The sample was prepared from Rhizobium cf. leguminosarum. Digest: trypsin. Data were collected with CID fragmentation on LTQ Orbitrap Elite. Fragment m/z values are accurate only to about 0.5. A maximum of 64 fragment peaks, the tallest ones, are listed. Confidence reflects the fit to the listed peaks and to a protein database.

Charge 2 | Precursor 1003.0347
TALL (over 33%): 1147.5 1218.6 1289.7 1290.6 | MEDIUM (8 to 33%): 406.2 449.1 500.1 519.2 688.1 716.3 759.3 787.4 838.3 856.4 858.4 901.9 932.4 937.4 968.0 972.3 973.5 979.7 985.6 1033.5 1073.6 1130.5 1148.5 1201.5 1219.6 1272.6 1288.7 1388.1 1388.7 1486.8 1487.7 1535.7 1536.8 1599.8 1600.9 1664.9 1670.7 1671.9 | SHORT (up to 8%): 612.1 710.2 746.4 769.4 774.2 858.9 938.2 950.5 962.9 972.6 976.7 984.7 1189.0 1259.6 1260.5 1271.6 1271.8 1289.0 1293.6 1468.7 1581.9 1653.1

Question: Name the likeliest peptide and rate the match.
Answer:
#1 LAGVEFVAANTDAQVLATSK: firm

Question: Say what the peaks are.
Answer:
mz,ion
406.2,y4
519.2,y5
746.4,y7
932.4,y9
1033.5,y10
1147.5,y11
1218.6,y12
1289.7,y13
1388.7,y14
1535.7,y15
1664.9,y16
716.3,b7
787.4,b8
858.4,b9
972.3,b10
1073.6,b11
1259.6,b13
1486.8,b15
1599.8,b16
1670.7,b17
1130.5,y11-NH3
1201.5,y12-NH3
1271.6,y13-H2O
1272.6,y13-NH3
901.9,y18-H2O(2+)
769.4,b8-H2O
1468.7,b15-H2O
1581.9,b16-H2O
1148.5,y11+i
1219.6,y12+i
1260.5,b13+i
1290.6,y13+i
1487.7,b15+i
1536.8,y15+i
1600.9,b16+i
1671.9,b17+i

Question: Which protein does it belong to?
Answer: Cell division protein FtsZ (ftsZ, A0A7Z0E3Y6, Rhizobium leguminosarum), residues 36 to 55 (other genes whose proteins hold it: 1).